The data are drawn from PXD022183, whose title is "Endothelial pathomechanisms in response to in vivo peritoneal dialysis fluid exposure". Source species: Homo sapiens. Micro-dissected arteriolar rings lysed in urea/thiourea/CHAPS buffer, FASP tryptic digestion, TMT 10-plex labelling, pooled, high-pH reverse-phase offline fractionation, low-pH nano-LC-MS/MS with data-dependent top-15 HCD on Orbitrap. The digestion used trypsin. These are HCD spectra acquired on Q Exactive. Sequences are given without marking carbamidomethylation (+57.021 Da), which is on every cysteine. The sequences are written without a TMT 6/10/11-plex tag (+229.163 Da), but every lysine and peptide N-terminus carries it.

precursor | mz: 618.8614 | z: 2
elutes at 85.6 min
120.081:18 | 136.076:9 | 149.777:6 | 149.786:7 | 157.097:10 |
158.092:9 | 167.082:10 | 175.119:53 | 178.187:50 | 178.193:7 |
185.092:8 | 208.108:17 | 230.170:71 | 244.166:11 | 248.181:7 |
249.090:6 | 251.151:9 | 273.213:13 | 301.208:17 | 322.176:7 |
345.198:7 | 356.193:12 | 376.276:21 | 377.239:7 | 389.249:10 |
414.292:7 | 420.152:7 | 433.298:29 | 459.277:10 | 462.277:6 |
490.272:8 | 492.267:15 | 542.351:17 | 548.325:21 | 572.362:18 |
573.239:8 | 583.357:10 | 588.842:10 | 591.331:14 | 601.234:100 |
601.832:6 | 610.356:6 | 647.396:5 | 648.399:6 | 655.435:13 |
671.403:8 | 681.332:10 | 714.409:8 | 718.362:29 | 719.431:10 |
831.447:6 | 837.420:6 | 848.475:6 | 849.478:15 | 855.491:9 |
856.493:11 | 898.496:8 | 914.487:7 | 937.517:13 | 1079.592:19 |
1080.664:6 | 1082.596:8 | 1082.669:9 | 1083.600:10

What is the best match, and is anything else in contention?
- ASALFETIR - very strong, 99%

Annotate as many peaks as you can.
| m/z | ion |
|---|---|
| 175.119 | y1 |
| 389.249 | y3 |
| 849.478 | y7 |
| 301.208 | b1 |
| 459.277 | b3 |
| 572.362 | b4 |
| 719.431 | b5 |
| 848.475 | b6 |
| 158.092 | y1-NH3 |
| 273.213 | a1 |
| 610.356 | parent-NH3++ |
| 120.081 | F immonium |
| 230.170 | tag ion |